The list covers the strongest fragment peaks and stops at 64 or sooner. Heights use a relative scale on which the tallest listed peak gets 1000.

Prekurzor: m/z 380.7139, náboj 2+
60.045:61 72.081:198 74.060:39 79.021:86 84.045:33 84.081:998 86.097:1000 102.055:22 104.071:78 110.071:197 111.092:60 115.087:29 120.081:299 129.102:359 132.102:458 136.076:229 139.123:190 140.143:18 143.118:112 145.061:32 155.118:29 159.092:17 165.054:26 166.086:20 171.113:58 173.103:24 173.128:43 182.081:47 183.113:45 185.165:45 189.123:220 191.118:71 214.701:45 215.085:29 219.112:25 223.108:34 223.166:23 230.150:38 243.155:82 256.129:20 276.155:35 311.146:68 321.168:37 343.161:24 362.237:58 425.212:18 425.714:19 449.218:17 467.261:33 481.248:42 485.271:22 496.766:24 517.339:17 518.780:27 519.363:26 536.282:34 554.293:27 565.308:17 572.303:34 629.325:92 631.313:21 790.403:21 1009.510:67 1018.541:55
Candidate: KTGPTSGL (likely) / KTPSASGL (unlikely)
The fragments do not clearly separate these candidates.
Observed mass: 759.413 Da
Annotated peaks for the leading candidate:
y1 +L	132.10
y2 +G	189.12
y3 +S	276.16
b2 +KT	230.15
b5 +GPT	485.27
b6 +S	572.30
b7 +G	629.33
y2-H2O	171.11
b5-H2O	467.26
b6-H2O	554.29
internal TGP	256.13
internal GPTS	343.16
imm(S)	60.05
imm(T)	74.06
imm(K-NH3)	84.08
imm(L/I)	86.10

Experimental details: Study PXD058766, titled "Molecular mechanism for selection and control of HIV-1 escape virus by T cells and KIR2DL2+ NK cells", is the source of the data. Species in the dataset: Homo sapiens and Human immunodeficiency virus 1. Sample details: strain: CD4.221-C*12:02; material: B lymphoblastoid cells; treatment: HIV-1 NL4-3 PolV472A infection; genotype: virus Pol V472A mutant; time: 3 days post infection; extract: HLA class I peptides (W6/32 immunoprecipitation); fraction: odd fraction pool. Digestion enzyme: none used. These spectra were measured on Q Exactive HF.